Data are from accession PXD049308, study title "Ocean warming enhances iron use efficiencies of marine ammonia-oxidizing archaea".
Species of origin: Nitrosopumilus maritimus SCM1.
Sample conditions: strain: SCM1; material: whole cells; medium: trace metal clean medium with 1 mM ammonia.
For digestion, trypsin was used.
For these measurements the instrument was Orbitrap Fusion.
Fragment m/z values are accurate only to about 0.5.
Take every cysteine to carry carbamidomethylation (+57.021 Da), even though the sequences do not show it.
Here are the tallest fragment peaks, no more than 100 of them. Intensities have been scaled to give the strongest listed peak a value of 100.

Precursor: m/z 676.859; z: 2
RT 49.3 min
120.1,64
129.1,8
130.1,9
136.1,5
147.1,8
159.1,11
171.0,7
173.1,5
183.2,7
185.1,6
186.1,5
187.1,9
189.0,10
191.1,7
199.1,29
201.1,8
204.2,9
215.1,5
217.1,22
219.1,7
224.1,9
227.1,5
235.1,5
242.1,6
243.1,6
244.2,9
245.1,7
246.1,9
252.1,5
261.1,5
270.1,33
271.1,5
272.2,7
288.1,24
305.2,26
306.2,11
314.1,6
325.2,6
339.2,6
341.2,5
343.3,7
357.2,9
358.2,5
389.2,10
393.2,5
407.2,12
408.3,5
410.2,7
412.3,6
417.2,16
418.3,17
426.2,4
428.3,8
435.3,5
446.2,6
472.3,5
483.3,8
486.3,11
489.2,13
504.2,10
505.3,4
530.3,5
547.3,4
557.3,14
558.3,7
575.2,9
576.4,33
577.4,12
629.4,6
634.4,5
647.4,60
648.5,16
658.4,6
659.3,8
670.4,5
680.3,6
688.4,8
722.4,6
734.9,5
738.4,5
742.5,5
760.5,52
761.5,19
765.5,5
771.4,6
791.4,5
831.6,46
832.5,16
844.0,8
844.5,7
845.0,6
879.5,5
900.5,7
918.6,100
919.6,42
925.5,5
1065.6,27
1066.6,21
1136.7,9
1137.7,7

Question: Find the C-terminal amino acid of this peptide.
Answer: Lysine, i.e. K.

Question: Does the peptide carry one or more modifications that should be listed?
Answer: No.

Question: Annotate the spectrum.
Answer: Imm-F at 120.1; y1-H2O at 129.1; y1-NH3 at 130.1; y1 at 147.1; y2-NH3 at 187.1; a2 at 189.0; b2-H2O at 199.1; y2 at 204.2; b2 at 217.1; b3-H2O at 270.1; b3 at 288.1; y3 at 305.2; a4 at 407.2; b4-H2O at 417.2; y4 at 418.3; b4 at 435.3; y5 at 489.2; b5-H2O at 504.2; b6-H2O at 575.2; y6 at 576.4; y6 iso1 at 577.4; y7-H2O at 629.4; y7 at 647.4; y7 iso1 at 648.5; b7-H2O at 688.4; y8-H2O at 742.5; y8 at 760.5; y8 iso1 at 761.5; y9 at 831.6; y9 iso1 at 832.5; y10-H2O at 900.5; y10 at 918.6; y10 iso1 at 919.6; y11 at 1065.6; y11 iso1 at 1066.6; y12 at 1136.7; y12 iso1 at 1137.7

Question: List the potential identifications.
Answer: ESAFSALASALTGK
Conf.: very strong

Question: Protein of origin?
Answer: Phosphomevalonate dehydratase large subunit (Nmar_0053, A9A544), residues 155 to 168.

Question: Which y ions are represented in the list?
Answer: y1, y2, y3, y4, y5, y6, y7, y8, y9, y10, y11 and y12.

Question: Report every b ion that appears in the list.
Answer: b2, b3 and b4.

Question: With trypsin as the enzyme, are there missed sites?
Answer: None.